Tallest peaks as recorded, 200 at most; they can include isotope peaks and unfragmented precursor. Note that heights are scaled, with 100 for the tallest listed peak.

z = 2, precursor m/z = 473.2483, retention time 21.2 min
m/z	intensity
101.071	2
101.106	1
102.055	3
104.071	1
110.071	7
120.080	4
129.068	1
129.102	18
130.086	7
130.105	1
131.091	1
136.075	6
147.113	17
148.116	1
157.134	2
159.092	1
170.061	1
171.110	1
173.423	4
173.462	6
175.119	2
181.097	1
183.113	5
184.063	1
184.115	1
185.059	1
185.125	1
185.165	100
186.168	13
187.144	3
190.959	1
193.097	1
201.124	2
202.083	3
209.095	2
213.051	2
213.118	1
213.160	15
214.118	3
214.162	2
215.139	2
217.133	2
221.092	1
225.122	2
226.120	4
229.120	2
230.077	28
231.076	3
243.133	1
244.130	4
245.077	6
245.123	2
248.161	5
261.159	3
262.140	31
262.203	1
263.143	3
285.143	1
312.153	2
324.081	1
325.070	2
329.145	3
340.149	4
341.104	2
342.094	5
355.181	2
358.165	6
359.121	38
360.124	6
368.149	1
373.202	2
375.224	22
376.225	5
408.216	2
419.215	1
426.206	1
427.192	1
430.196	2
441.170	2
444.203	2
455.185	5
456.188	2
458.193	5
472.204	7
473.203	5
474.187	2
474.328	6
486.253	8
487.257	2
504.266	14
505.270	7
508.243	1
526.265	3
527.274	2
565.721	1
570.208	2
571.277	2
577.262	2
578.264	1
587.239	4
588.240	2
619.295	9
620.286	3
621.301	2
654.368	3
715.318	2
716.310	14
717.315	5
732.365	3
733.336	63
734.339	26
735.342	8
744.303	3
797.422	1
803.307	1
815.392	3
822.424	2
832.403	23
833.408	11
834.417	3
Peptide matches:
  LVNDELDK [99%]
Mods: none
Calculated mass: 944.4815 Da
Precursor mass error: +0.6 ppm
Bond coverage: 7 of 7
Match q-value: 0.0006
Protein: Large ribosomal subunit protein uL2 (rplB, Q8RIF8)
Order not shown by the fragments: none
Peaks accounted for: 185.165 (a2), 733.336 (y6), 359.121 (int. NDE), 262.140 (y2), 230.077 (int. ND), 734.339 (y6 M+1), 832.403 (y7), 375.224 (y3), 129.102 (y1-H2O), 147.113 (y1), 213.160 (b2), 716.310 (y6-NH3), 504.266 (y4), 186.168 (a2 M+1), 833.408 (y7 M+1), 619.295 (y5), 735.342 (y6 M+2), 486.253 (y4-H2O), 130.086 (y1-NH3), 505.270 (y4 M+1), 472.204 (int. NDEL), 245.077 (int. DE), 358.165 (y6-H2O²⁺), 360.124 (int. NDE M+1), 717.315 (y6-NH3 M+1), 473.203 (int. NDEL M+1), 458.193 (int. VNDE), 376.225 (y3 M+1), 244.130 (y2-H2O), 214.118 (int. VN), 102.055 (imm. E), 263.143 (y2 M+1), 834.417 (y7 M+2), 202.083 (int. ND-CO), 329.145 (int. VND), 214.162 (b2 M+1), 487.257 (y4-H2O M+1), 715.318 (y6-H2O), 229.120 (int. LD), 215.139 (int. EL-CO), 225.122 (int. EL-H2O), 201.124 (int. LD-CO), 571.277 (b5), 130.105 (y1-H2O M+1), 148.116 (y1 M+1), 243.133 (int. EL), 131.091 (y1-NH3 M+1), 101.106 (imm. K)

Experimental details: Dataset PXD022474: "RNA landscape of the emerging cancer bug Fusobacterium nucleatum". The sample was taken from Fusobacterium nucleatum subsp. nucleatum ATCC 23726. The sample: strain: ATCC 23726. The digestion used trypsin. Recorded with HCD fragmentation (instrument: Orbitrap Fusion).